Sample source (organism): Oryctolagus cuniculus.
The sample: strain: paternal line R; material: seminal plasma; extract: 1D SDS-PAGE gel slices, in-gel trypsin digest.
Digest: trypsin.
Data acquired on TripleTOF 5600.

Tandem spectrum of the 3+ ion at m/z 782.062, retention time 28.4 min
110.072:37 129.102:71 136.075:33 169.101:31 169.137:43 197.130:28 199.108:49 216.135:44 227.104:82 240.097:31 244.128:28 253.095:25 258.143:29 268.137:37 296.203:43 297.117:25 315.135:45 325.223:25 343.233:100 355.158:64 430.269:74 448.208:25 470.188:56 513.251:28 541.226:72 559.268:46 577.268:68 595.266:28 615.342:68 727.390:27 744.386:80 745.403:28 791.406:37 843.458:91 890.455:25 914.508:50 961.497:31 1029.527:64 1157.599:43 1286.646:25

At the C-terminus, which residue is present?
Lysine, i.e. K.

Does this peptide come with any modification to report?
Nope.

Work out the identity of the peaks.
343.233 y(3), 430.269 y(4), 615.342 y(6), 744.386 y(7), 843.458 y(8), 914.508 y(9), 1029.527 y(10), 1157.599 y(11), 1286.646 y(12), 595.266 b(5), 791.406 b(7), 890.455 b(8), 961.497 b(9), 129.102 y(1)-H2O, 325.223 y(3)-H2O, 577.268 b(5)-H2O, 197.130 int PV, 199.108 int PE-CO, 216.135 int SK, 227.104 int PE, 470.188 int PEQD, 541.226 int PEQDA, 136.075 immonium Y

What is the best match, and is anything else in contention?
ESSKYPVVAPEQDAVEGQSPVK, 99%

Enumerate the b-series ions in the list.
b5, b7, b8 and b9.